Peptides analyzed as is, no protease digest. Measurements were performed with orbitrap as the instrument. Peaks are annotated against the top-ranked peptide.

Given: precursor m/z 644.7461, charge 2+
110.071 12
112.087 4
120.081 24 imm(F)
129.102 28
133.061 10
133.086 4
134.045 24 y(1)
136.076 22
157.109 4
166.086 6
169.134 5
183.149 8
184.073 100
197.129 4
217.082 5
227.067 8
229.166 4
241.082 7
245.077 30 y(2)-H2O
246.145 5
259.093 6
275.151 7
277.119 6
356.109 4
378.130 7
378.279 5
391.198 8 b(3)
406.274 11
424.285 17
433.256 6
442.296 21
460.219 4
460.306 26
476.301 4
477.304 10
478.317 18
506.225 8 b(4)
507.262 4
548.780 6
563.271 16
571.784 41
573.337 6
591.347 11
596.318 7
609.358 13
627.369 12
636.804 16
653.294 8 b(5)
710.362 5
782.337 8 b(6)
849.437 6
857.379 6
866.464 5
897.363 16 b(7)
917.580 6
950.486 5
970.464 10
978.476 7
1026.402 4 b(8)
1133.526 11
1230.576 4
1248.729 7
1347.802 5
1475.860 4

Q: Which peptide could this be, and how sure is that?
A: KFDDFEDEED
Probability: 0.99
Likely also present: RYIYNREEF/2 at m/z 645.32, with 166.086 is y(1); 433.256 is b(3); 596.318 is b(4); 710.362 is b(5); 857.379 is y(6); 866.464 is b(6); 970.464 is y(7); 1133.526 is y(8)